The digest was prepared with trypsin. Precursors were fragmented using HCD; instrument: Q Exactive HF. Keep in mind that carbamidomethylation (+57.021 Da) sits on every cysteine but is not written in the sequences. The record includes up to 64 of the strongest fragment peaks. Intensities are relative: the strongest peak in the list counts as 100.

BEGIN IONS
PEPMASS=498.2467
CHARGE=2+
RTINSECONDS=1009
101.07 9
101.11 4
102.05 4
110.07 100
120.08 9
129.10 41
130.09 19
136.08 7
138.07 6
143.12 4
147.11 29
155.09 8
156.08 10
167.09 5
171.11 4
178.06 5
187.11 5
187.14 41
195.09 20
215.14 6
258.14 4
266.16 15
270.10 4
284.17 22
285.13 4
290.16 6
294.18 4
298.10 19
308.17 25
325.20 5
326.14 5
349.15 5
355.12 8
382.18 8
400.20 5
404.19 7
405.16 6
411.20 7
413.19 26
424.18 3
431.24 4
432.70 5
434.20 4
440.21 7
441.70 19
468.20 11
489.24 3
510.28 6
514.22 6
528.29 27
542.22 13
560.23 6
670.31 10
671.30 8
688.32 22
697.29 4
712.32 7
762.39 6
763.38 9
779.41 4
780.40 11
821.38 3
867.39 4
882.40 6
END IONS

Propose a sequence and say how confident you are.
LGHCPFHK (0.99)

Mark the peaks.
147.11 = y1+, 284.17 = y2+, 431.24 = y3+, 528.29 = y4+, 688.32 = y5+, 413.19 = y6++, 882.40 = y7+, 441.70 = y7++, 171.11 = b2+, 308.17 = b3+, 468.20 = b4+, 712.32 = b6+, 129.10 = y1-H2O+, 130.09 = y1-NH3+, 266.16 = y2-H2O+, 510.28 = y4-H2O+, 671.30 = y5-NH3+, 290.16 = b3-H2O+, 143.12 = a2+, 440.21 = a4+, 489.24 = precursor-H2O++, 167.09 = internal-GH-CO, 195.09 = internal-GH, 270.10 = internal-HC-CO, 285.13 = internal-FH, 298.10 = internal-HC, 355.12 = internal-GHC, 382.18 = internal-PFH, 405.16 = internal-CPF, 542.22 = internal-HCPF, 101.11 = immonium K, 110.07 = immonium H, 120.08 = immonium F

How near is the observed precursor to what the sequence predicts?
Since the calculated m/z is 498.2476, the error works out to -1.9 ppm.

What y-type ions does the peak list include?
y1, y2, y3, y4, y5, y6 and y7.